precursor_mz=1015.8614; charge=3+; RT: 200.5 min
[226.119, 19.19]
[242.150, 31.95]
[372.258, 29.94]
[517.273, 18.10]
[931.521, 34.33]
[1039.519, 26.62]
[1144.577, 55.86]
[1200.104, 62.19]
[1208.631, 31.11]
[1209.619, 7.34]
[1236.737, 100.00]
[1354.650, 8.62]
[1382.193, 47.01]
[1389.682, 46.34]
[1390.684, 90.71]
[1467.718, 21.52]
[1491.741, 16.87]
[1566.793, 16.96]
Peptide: FGLQAIQPLPDAEVVQMNYPVEAYPKK
Conf.: 90%
Next best: -
Calculated monoisotopic mass: 3044.5681 Da | Mass error: -1.9 ppm | Share of listed intensity explained: 52% | From protein: DUF2797 domain-containing protein (PP_2016, Q88LB9) | Protein positions: 205-231 | Stretches of unproven order: F1-A5, I6-Q7, P8-L9, P10-V14, Q16-M17, N18-Y19, P20-Y24, P25-K27
Peak annotations:
internal QP	226.119
internal LQ	242.150
y3+	372.258
b5+	517.273
y8+	931.521
y18++	1039.519
y20++	1144.577
y21-NH3++	1200.104
y10+	1208.631
y12+	1467.718
y13+	1566.793

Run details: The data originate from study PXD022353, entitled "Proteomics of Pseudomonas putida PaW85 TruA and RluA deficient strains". The analysed material came from Pseudomonas putida KT2440. Recorded for this sample: strain: PaW85 (KT2440 isogenic); material: whole cells; genotype: wild type; medium: M9 glucose + casamino acids; time: mid-log phase. enzyme=trypsin. Mass spectrometer: LTQ Orbitrap XL.